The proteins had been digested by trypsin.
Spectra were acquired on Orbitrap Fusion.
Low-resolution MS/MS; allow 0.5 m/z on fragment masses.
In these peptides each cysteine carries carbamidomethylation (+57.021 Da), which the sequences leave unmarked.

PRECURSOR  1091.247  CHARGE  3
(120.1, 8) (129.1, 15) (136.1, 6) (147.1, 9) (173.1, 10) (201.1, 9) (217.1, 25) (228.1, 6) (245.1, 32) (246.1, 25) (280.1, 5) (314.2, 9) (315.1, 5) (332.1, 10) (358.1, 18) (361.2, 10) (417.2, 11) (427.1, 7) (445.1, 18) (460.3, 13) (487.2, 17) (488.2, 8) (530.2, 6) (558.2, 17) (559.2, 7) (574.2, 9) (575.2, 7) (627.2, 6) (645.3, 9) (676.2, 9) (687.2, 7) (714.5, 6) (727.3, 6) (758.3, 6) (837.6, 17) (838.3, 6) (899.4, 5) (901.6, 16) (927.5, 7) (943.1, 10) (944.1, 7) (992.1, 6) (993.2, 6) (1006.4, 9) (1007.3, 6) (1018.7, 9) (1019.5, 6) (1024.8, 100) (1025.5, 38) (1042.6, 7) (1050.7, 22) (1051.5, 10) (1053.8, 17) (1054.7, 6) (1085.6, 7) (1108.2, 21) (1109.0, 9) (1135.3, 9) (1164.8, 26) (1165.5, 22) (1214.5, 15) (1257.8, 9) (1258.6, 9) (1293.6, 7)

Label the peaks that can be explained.
147.1 (y1 +K), 246.1 (y2 +V), 361.2 (y3 +D), 460.3 (y4 +V), 676.2 (y6 +TD), 1006.4 (y9 +NTD), 837.6 (y15++), 901.6 (y16++ +K), 1050.7 (y19++ +AQV), 1108.2 (y20++ +D), 1164.8 (y21++ +I), 1214.5 (y22++ +V), 1257.8 (y23++ +S), 1293.6 (y24++ +A), 1024.8 (y28+++), 1053.8 (y29+++ +S), 201.1 (b2 +IS), 445.1 (b4 +PF), 687.2 (b6 +LE), 758.3 (b7 +A), 129.1 (y1-H2O), 228.1 (y2-H2O), 280.1 (b3-H2O), 427.1 (b4-H2O), 927.5 (b9-NH3), 173.1 (a2), 417.2 (a4), 558.2 (b5 or y5-NH3), 120.1 (imm. F), 1007.3 (y9 M+1)

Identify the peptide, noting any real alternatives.
* ISPFLEASVIDAQVKPTLDKLNTDTDVDVK (confidence 0.99)

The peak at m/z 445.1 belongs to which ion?
The peak at m/z 445.1 is the ion b4, which here means the first 4 residues (ISPF), charge 1+.

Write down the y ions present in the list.
y1, y2, y3, y4, y6, y9, y15, y16, y19, y20, y21, y22, y23, y24, y28 and y29.

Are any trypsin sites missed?
The enzyme failed to cut after K20, giving a count of 1.

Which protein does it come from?
Serine/threonine-protein phosphatase PP2A 65 kDa regulatory subunit (Pp2A-29B, P36179, Drosophila melanogaster), residues 549 to 578.